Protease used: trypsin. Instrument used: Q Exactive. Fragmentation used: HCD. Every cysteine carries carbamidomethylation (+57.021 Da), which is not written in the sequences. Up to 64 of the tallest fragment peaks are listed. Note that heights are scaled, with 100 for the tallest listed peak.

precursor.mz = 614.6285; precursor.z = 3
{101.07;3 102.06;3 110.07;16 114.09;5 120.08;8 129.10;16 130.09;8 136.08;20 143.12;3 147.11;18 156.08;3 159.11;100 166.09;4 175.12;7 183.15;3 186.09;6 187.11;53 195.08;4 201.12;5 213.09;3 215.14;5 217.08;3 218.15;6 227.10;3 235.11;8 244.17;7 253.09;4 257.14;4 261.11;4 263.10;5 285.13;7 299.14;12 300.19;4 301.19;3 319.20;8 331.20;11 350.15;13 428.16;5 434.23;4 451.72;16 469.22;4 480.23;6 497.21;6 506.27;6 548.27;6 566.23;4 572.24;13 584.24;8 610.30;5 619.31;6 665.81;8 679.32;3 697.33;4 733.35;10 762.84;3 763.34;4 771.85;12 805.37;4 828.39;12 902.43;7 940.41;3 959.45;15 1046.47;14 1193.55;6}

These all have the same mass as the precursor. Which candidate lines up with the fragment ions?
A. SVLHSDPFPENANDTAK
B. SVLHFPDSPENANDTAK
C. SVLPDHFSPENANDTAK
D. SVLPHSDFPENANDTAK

Final answer: C, SVLPDHFSPENANDTAK.

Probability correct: 99%
Peak annotations: 102.06 -> Imm-E, 110.07 -> Imm-H, 120.08 -> Imm-F, 129.10 -> y1-18, 130.09 -> y1-17, 147.11 -> y1, 159.11 -> a2, 186.09 -> int NA, 187.11 -> b2, 201.12 -> y2-17, 213.09 -> int PD, 217.08 -> int DT, 218.15 -> y2, 227.10 -> int PE, 235.11 -> int FS, 253.09 -> int DH, 257.14 -> int HF-28, 285.13 -> int HF, 300.19 -> b3, 301.19 -> y3-18, 319.20 -> y3, 350.15 -> int PDH, 434.23 -> y4, 469.22 -> int HFSP, 480.23 -> y9^2, 497.21 -> int PDHF, 548.27 -> y5, 584.24 -> int PDHFS, 619.31 -> y6, 665.81 -> y12^2, 733.35 -> y7, 762.84 -> y14-18^2, 763.34 -> y14-18^2 isotope, 771.85 -> y14^2, 828.39 -> y15^2, 959.45 -> y9, 1046.47 -> y10, 1193.55 -> y11